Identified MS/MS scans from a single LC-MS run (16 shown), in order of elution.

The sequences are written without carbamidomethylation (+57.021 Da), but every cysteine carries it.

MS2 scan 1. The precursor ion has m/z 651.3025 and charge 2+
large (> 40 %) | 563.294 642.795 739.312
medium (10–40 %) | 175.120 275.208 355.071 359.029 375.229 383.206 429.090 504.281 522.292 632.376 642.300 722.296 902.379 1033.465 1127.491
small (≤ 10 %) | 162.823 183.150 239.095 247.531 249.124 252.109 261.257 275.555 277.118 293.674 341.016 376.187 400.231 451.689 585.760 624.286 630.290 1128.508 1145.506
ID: GGHSREDYPQR 99%
Chemical formula: C53H80N20O19
Monoisotopic mass: 1300.5909 Da
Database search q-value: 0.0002
Protein match: Succinate dehydrogenase flavoprotein subunit (frdA, O66855)
Residues whose order the peaks leave open: G1-H3, S4-E6, P9-Q10
Ion assignments: y1 (175.120) | b3 (252.109) | y3-NH3 (383.206) | y3 (400.231) | b8^2+ (451.689) | y4 (563.294) | b6 (624.286) | precursor-H2O^2+ (642.300) | precursor-NH3^2+ (642.795) | b7 (739.312) | b8 (902.379) | y8-NH3 (1033.465) | b10 (1127.491)

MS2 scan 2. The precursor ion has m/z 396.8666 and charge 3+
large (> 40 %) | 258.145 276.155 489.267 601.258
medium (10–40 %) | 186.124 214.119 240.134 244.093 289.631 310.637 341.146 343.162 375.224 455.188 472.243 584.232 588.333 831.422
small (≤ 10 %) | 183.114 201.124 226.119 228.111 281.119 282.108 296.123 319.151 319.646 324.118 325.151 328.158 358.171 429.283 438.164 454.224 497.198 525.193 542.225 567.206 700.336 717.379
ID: NDKNEVNVEK 99%
Chemical formula: C48H81N15O20
Monoisotopic mass: 1187.5782 Da
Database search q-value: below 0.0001
Protein match: Uncharacterized protein aq_1776 (aq_1776, O67652)
Residues whose order the peaks leave open: N1-K3, E9-K10
Ion assignments: int VN-CO (186.124) | int VN (214.119) | int NE (244.093) | y2-H2O (258.145) | y2 (276.155) | int NEV-H2O (325.151) | b3-NH3 (341.146) | int NEV (343.162) | b3 (358.171) | y3 (375.224) | b4-NH3 (455.188) | y4-NH3 (472.243) | y4 (489.267) | b5-NH3 (584.232) | y5 (588.333) | b5 (601.258) | y6 (717.379) | y7 (831.422)

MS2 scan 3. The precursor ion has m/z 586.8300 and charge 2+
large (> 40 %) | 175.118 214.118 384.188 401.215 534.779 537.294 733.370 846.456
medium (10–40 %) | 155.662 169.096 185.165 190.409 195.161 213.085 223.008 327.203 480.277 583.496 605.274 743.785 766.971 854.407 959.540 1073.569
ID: VNLLKEEAEK 99%
Chemical formula: C51H89N13O18
Monoisotopic mass: 1171.6449 Da
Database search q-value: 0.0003
Protein match: Phenylalanine--tRNA ligase alpha subunit (pheS, O67087)
Residues whose order the peaks leave open: E6-K10
Ion assignments: b2 (214.118) | b3 (327.203) | y8^2+ (480.277) | y9^2+ (537.294) | y5 (605.274) | y6 (733.370) | y7 (846.456) | y8 (959.540) | y9 (1073.569)

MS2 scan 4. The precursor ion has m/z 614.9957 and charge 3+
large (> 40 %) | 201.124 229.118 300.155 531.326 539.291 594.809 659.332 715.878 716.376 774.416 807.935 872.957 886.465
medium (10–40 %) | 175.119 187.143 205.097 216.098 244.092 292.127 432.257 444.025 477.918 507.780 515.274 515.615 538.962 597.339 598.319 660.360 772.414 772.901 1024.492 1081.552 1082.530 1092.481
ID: VEALLEKYPENEPRR 90%
Chemical formula: C81H131N23O26
Monoisotopic mass: 1841.9636 Da
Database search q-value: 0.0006
Protein match: Glutamate synthase [NADPH] large chain (gltB, O67512)
Residues whose order the peaks leave open: V1-E2, K7-R14
Ion assignments: y1 (175.119) | a2 (201.124) | b2 (229.118) | b3 (300.155) | y13^3+ (538.962) | y9^2+ (594.809) | y10^2+ (659.332) | y11^2+ (715.878) | y11^2+ isotope (716.376) | y12^2+ (772.414) | y13^2+ (807.935)

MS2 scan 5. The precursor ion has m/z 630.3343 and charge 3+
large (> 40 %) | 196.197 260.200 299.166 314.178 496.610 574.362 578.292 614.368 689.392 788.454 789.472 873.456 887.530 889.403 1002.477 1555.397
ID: GSVEAKDDSIVVDGKEIK 90%
Chemical formula: C80H137N21O31
Monoisotopic mass: 1887.9789 Da
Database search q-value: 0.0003
Protein match: Glyceraldehyde-3-phosphate dehydrogenase (gap, O67161)
Residues whose order the peaks leave open: G1-S9, G14-E16, I17-K18
Ion assignments: y2 (260.200) | y5 (574.362) | y6 (689.392) | y7 (788.454) | y8 (887.530) | b9 (889.403) | b10 (1002.477)

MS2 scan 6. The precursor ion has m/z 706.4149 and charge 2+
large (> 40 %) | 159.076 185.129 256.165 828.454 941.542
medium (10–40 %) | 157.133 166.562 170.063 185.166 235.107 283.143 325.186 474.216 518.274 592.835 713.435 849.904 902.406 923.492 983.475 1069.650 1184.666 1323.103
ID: KVDLKDTLNLPR 90%
Chemical formula: C62H110N18O19
Monoisotopic mass: 1410.8195 Da
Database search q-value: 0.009
Protein match: Isoleucine--tRNA ligase (ileS, O66651)
Residues whose order the peaks leave open: K1-V2, L4-K5, T7-R12
Ion assignments: b3-H2O (325.186) | y10^2+ (592.835) | y6 (713.435) | y7 (828.454) | y9 (1069.650) | y10 (1184.666)

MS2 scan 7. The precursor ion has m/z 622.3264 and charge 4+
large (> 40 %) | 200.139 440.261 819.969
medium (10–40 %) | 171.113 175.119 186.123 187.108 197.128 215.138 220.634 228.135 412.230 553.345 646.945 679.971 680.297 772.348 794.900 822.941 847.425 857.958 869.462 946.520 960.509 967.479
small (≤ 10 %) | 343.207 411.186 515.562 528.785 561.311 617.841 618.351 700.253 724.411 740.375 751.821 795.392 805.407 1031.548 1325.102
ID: LPPRDPYKAPVPPTDCEIPPAR 90%
Chemical formula: C112H176N30O32S
Monoisotopic mass: 2485.2788 Da
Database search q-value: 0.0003
Protein match: Ferredoxin oxidoreductase alpha subunit (forA2, O67229)
Residues whose order the peaks leave open: L1-V11, P12-D15, C16-E17, P20-A21
Ion assignments: y1 (175.119) | y4^2+ (220.634) | y3 (343.207) | int PPTD (411.186) | b11^3+ (412.230) | y4 (440.261) | y5 (553.345) | b5-H2O (561.311) | b15^2+ (822.941) | b17^2+ (967.479)

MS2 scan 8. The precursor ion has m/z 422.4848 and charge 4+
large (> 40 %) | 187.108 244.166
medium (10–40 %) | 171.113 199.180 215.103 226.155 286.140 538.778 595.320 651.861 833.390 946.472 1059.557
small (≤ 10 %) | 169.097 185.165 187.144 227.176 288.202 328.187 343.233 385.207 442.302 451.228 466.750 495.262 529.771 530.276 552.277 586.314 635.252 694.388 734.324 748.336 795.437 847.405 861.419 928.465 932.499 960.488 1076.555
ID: GIDVIISGHTHDVVPK 99%
Chemical formula: C75H123N21O23
Monoisotopic mass: 1685.9101 Da
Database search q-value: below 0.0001
Protein match: Sulfur oxidation protein SoxB (soxB, O67671)
Residues whose order the peaks leave open: G1-I2, H11-D12, P15-K16
Ion assignments: b2 (171.113) | int DV-CO (187.108) | int II-CO (199.180) | int DV (215.103) | y2-H2O (226.155) | int II (227.176) | y2 (244.166) | b3 (286.140) | int IDV (328.187) | y3 (343.233) | b4 (385.207) | y4 (442.302) | int HDVV (451.228) | y8^2+ (466.750) | y9^2+ (495.262) | y10-H2O^2+ (529.771) | y10-H2O^2+ isotope (530.276) | y10^2+ (538.778) | y11-H2O^2+ (586.314) | y11^2+ (595.320) | y12^2+ (651.861) | y6 (694.388) | y7 (795.437) | y8 (932.499) | y10 (1076.555)

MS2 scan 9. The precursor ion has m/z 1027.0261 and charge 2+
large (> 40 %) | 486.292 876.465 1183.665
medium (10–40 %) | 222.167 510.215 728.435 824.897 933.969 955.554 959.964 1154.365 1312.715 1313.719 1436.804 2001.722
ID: SVDPDQVEDILNKNPEIK 90%
Chemical formula: C88H145N23O33
Monoisotopic mass: 2052.0375 Da
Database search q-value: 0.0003
Protein match: Soluble hydrogenase small subunit (shyS, O67529)
Residues whose order the peaks leave open: S1-V2, P4-V7, D9-I10, L11-N12, K13-N14, P15-K18
Ion assignments: y4 (486.292) | y6 (728.435) | y15^2+ (876.465) | y16^2+ (933.969) | y8 (955.554) | y10 (1183.665) | y11 (1312.715) | y11 isotope (1313.719)

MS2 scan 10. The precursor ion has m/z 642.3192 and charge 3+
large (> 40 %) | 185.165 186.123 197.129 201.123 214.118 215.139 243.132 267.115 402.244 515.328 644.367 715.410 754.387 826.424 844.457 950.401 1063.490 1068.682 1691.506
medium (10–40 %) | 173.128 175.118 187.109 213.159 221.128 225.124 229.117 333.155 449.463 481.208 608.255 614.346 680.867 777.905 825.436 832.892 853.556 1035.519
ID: ELEDVHMNIEAELINR 90%
Chemical formula: C81H133N23O29S
Monoisotopic mass: 1923.9360 Da
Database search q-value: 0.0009
Protein match: Argininosuccinate lyase (argH, O67383)
Residues whose order the peaks leave open: E1-L2, E3-I9, I14-N15
Ion assignments: y1 (175.118) | a2 (215.139) | b2-H2O (225.124) | b2 (243.132) | y3 (402.244) | y4 (515.328) | y5 (644.367) | y6 (715.410) | y14-H2O^2+ (832.892) | y7 (844.457) | b8-H2O (950.401) | b9-H2O (1063.490)

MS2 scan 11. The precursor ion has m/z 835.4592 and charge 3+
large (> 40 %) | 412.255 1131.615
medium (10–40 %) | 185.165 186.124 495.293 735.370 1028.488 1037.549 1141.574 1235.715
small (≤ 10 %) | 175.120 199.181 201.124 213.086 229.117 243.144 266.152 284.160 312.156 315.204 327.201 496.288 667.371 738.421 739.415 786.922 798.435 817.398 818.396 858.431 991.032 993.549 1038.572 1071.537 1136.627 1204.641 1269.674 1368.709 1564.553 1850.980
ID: GGKPDVLALDAVVKIDDDASIPPAK 90%
Chemical formula: C111H186N28O37
Monoisotopic mass: 2503.3534 Da
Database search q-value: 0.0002
Protein match: Succinyl-CoA ligase beta subunit (sucC1, O67330)
Residues whose order the peaks leave open: G1-K3, P4-L7, L9-A11, D18-I21, P23-K25
Ion assignments: int GK (186.124) | y2-NH3 (201.124) | int PD (213.086) | int LD (229.117) | b3 (243.144) | int PPA (266.152) | int PDV (312.156) | y3 (315.204) | y4 (412.255) | b7 (667.371) | b8 (738.421) | y8 (798.435) | y10 (1028.488) | b11 (1037.549) | y22^2+ (1131.615) | b12 (1136.627) | y11 (1141.574) | b13 (1235.715) | y12 (1269.674)

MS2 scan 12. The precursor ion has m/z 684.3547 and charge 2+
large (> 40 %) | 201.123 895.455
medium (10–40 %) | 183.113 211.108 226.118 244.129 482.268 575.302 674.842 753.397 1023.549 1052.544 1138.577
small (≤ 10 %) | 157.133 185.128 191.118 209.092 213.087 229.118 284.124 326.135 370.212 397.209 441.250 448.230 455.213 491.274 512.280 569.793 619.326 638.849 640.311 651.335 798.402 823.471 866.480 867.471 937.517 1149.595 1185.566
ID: AFPDALICYAVK 90%
Chemical formula: C64H98N14O17S
Monoisotopic mass: 1366.6955 Da
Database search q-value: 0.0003
Protein match: Diaminopimelate decarboxylase (lysA, O67262)
Residues whose order the peaks leave open: A1-F2, C8-K12
Ion assignments: a2 (191.118) | y10^2+ (575.302) | y5 (640.311) | y6 (753.397) | y7 (866.480) | y8 (937.517) | y9 (1052.544) | y10 (1149.595)

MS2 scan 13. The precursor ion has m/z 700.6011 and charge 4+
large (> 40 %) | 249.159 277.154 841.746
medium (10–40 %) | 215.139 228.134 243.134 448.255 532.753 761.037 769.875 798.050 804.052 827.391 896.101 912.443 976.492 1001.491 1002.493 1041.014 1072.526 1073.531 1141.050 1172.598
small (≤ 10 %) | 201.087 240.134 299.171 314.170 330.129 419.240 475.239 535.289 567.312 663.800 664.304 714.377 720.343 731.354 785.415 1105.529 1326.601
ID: LYLEAEEKGIDVIFDDREESPGFK 99%
Chemical formula: C126H191N29O43
Monoisotopic mass: 2798.3651 Da
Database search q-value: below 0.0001
Protein match: Proline--tRNA ligase (proS, O66690)
Residues whose order the peaks leave open: E7-K8, G9-I10, F14-D15, R17-E19, P21-K24
Ion assignments: int EA (201.087) | int LE-CO (215.139) | int LE (243.134) | a2 (249.159) | b2 (277.154) | int LEA (314.170) | int EAE (330.129) | y4 (448.255) | y8^2+ (475.239) | y9^2+ (532.753) | y5 (535.289) | y11^2+ (663.800) | y11^2+ isotope (664.304) | y12^2+ (720.343) | y20^3+ (761.037) | y13^2+ (769.875) | y21^3+ (804.052) | y14^2+ (827.391) | y22^3+ (841.746) | y23^3+ (896.101) | y16^2+ (912.443) | b8 (976.492) | y18^2+ (1041.014) | y19^2+ (1105.529) | y20^2+ (1141.050) | y11 (1326.601)

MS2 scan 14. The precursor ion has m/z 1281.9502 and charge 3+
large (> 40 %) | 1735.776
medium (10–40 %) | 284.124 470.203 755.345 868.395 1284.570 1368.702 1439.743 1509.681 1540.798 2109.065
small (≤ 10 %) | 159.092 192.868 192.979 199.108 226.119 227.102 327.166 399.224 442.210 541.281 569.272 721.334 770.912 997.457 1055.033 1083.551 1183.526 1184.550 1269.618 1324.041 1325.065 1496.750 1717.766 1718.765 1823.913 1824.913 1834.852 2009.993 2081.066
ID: LVDALQTADREGVATPADWVPEPQTWEFTEENTK 90%
Chemical formula: C170H255N43O59
Monoisotopic mass: 3842.8275 Da
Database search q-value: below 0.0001
Protein match: Peroxiredoxin (aq_858, O67024)
Residues whose order the peaks leave open: L1-A4, L5-V13, P16-D18, P21-E22, P23-Q24, T29-K34
Ion assignments: W immonium (159.092) | int TP (199.108) | int PQ (226.119) | int PE (227.102) | int PAD (284.124) | int PQT (327.166) | b4 (399.224) | int PADW (470.203) | int PADWV (569.272) | y6 (721.334) | y12^2+ (755.345) | b15^2+ (770.912) | y7 (868.395) | y8 (997.457) | b20^2+ (1055.033) | y9 (1183.526) | y10 (1284.570) | b13 (1368.702) | b14 (1439.743) | y12 (1509.681) | b15 (1540.798) | y14-H2O (1717.766) | y14-NH3 (1718.765) | y14 (1735.776) | b18 (1823.913) | b18 isotope (1824.913) | y15 (1834.852) | b19 (2009.993) | a20 (2081.066) | b20 (2109.065)

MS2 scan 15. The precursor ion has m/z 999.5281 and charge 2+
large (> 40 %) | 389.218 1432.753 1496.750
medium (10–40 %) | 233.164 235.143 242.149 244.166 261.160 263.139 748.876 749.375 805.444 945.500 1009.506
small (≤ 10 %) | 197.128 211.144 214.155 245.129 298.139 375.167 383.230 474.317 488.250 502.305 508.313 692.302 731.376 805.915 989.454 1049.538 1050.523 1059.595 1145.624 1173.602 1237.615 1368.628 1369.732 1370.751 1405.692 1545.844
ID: FIQLPYNLGM(ox)PEAFTLK 90%
Chemical formula: C95H144N20O25S
Monoisotopic mass: 1997.0332 Da
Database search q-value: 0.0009
Protein match: NADP-dependent oxidoreductase domain-containing protein (aq_323, O66660)
Residues whose order the peaks leave open: F1-I2, P5-L8, G9-M10, P11-A13, F14-K17
Ion assignments: int LP (211.144) | int IQ-CO (214.155) | a2 (233.164) | int IQ (242.149) | b2 (261.160) | int PEA (298.139) | int PYN (375.167) | b3 (389.218) | int LPYN (488.250) | b4 (502.305) | y4 (508.313) | y13^2+ (748.876) | y13^2+ isotope (749.375) | y7 (805.444) | y9-CH4SO (945.500) | y9 (1009.506) | y13-CH4SO (1432.753) | y13 (1496.750)

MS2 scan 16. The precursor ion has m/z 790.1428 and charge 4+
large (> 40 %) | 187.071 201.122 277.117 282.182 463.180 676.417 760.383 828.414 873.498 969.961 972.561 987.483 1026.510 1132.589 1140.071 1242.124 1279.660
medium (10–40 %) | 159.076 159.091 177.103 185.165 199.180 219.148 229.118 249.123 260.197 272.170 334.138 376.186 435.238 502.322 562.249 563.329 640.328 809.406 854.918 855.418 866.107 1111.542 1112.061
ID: GEFEVIGFGGLLTEHEFEEDFVLKYPR 99%
Chemical formula: C148H213N33O44
Monoisotopic mass: 3156.5444 Da
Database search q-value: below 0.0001
Protein match: Metallophosphoesterase TT1561-like domain-containing protein (aq_1956, O67769)
Residues whose order the peaks leave open: G1-E2, G10-L11, T13-E14, H15-V22, P26-R27
Ion assignments: a2 (159.076) | b2 (187.071) | int EV-CO (201.122) | int EV (229.118) | int EF-CO (249.123) | y2 (272.170) | int EF (277.117) | b3 (334.138) | int FEV (376.186) | y3 (435.238) | b4 (463.180) | b5 (562.249) | y4 (563.329) | y5 (676.417) | y19^3+ (760.383) | y20^3+ (809.406) | y21^3+ (828.414) | y13^2+ (854.918) | y13^2+ isotope (855.418) | y22^3+ (866.107) | y15^2+ (969.961) | b18-H2O^2+ (987.483) | y16^2+ (1026.510) | y18^2+ (1111.542) | y19^2+ (1140.071) | y21^2+ (1242.124)

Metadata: Sampled organism(s): Aquifex aeolicus. Recorded for this sample: strain: VF5; material: cells; medium: SME mineral medium with H2/CO2 and thiosulfate; time: late exponential phase; extract: soluble fraction. The digest was prepared with trypsin. The mass spectrometer used was Q Exactive, with HCD as the fragmentation method.